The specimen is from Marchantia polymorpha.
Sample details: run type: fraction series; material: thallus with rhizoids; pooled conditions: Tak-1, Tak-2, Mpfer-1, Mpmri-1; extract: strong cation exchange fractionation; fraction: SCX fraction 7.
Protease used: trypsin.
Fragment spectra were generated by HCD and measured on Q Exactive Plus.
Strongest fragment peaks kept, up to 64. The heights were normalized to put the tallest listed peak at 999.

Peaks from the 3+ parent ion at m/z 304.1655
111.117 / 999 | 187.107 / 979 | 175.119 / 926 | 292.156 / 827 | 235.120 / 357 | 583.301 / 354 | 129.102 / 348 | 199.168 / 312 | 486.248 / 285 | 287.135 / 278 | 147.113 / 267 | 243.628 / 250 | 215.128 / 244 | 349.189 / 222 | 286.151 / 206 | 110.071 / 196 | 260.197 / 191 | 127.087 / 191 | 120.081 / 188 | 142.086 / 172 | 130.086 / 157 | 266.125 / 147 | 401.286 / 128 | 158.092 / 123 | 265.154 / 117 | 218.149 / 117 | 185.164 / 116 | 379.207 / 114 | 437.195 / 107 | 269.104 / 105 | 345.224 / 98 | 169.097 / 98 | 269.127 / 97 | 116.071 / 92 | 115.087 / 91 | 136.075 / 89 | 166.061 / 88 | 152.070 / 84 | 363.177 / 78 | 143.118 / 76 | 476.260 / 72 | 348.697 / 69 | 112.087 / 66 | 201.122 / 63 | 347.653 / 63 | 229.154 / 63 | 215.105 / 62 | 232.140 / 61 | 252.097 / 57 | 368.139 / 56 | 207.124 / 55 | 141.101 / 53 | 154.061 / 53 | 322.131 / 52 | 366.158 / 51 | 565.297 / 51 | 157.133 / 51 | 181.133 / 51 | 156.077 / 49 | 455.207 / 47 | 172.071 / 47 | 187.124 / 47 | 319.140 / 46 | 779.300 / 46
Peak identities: y(1) +K at 147.11, y(2) +A at 218.15, y(3) +M at 349.19, y(4) +H at 486.25, y(4)^2 at 243.63, y(5) +P at 583.30, y(5)^2 at 292.16, y(6)^2 +I at 348.70, b(2) +DV at 215.11, y(1)-H2O at 129.10, y(1)-NH3 at 130.09, y(2)-NH3 at 201.12, a(2) at 187.11, int PHM at 366.16, int PHMA at 437.20, imm(H) at 110.07
Possible identities:
- DVIPHMAK - confident, 99%
PTMs: none
Formula: C40H67N11O11S
Precursor mass error: +0.5 ppm
Explained intensity: 39%
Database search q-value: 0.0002
Residues the ladder does not order: D1-V2